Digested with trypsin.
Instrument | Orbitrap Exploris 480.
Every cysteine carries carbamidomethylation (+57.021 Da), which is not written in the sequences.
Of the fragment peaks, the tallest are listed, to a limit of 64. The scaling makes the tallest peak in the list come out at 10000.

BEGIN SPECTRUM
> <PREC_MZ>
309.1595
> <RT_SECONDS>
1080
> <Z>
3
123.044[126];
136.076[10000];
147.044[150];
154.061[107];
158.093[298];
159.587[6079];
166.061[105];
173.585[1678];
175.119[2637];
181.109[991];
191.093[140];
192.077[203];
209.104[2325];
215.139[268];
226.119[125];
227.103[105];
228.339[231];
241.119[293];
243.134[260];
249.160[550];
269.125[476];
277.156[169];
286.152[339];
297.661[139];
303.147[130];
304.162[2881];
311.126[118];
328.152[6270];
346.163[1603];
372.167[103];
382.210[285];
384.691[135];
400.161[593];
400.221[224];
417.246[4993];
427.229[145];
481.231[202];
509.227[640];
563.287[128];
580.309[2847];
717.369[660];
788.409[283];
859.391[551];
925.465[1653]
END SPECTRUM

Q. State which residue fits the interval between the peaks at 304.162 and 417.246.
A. The separation is 113.084, consistent with leucine or isoleucine (L/I) at residue mass 113.084.

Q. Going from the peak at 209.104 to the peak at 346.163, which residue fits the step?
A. Here the gap is 137.059, a match for histidine (H) with its residue mass of 137.059.

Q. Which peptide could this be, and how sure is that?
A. HAHYLER, confident

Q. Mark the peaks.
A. Y immonium (136.076), y1-NH3 (158.093), b3^2+ (173.585), y1 (175.119), a2 (181.109), b2-H2O (191.093), b2 (209.104), int LE-CO (215.139), int LE (243.134), int YL-CO (249.160), int YL (277.156), y2-H2O (286.152), y2 (304.162), b3-H2O (328.152), b3 (346.163), int AHY (372.167), y3-NH3 (400.221), y3 (417.246), a4 (481.231), b4 (509.227), y4-NH3 (563.287), y4 (580.309), y5 (717.369), y6 (788.409), parent (925.465)

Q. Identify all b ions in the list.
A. b2, b3 and b4.

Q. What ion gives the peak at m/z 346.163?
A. What appears at m/z 346.163 is b3, namely the first 3 residues (HAH), charge 1+.